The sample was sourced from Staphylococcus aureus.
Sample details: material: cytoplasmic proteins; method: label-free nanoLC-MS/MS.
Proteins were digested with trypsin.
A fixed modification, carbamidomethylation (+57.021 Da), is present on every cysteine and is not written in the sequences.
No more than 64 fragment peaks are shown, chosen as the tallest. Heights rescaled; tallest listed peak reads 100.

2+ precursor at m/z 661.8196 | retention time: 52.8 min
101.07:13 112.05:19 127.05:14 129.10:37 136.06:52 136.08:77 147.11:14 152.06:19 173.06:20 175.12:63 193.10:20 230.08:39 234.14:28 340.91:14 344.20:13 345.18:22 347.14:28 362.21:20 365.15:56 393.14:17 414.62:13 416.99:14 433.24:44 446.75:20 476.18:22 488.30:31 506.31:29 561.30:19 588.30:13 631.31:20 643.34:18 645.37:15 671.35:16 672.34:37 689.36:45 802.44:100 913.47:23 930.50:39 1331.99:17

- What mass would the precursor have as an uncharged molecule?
  The neutral mass is 1321.625 Da, from (m/z − 1.00728) × 2.

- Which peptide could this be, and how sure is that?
  N[Deamidated]GGYQIQQAQSK [almost certain]

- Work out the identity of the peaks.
  imm(Q) = 101.07, y1-H2O = 129.10, imm(Y) = 136.08, y1 = 147.11, b2 = 173.06, b3 = 230.08, y2 = 234.14, y3-H2O = 344.20, y6++ = 345.18, y3 = 362.21, a4 = 365.15, b4 = 393.14, y4 = 433.24, y5 = 561.30, y6-H2O = 671.35, y6-NH3 = 672.34, y6 = 689.36, y7 = 802.44, y8-NH3 = 913.47, y8 = 930.50